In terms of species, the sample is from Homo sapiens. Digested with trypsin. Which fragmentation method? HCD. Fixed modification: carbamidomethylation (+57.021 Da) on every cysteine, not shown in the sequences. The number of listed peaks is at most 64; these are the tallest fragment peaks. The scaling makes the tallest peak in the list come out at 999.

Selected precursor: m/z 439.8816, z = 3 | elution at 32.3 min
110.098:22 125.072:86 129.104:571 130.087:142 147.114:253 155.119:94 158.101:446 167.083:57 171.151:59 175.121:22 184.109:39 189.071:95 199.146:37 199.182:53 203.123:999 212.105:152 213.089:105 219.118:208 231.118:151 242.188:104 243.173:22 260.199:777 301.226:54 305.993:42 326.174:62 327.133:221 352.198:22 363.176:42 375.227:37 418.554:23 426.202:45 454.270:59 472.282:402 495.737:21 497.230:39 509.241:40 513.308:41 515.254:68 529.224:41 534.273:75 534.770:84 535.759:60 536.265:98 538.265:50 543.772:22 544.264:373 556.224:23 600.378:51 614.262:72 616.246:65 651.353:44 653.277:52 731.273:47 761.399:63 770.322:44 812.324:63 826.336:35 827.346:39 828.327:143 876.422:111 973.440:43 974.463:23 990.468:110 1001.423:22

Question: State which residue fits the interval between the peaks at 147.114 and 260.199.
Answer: Gap 113.085: leucine or isoleucine (L/I), residue mass 113.084.

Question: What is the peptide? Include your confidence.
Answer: MVPN(deam)DCKPDLK
Match probability: 99%

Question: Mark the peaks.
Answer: 129.10 = y(1)-H2O | 130.09 = y(1)-NH3 | 147.11 = y(1) | 203.12 = a(2) | 213.09 = internal PN(deam) | 231.12 = b(2) | 242.19 = y(2)-H2O | 243.17 = y(2)-NH3 | 260.20 = y(2) | 326.17 = internal PDL | 363.18 = y(9)^3 | 375.23 = y(3) | 454.27 = y(4)-H2O | 472.28 = y(4) | 495.74 = y(8)^2 | 544.26 = y(9)^2 | 600.38 = y(5) | 616.25 = internal PN(deam)DCK | 973.44 = y(8)-NH3 | 990.47 = y(8)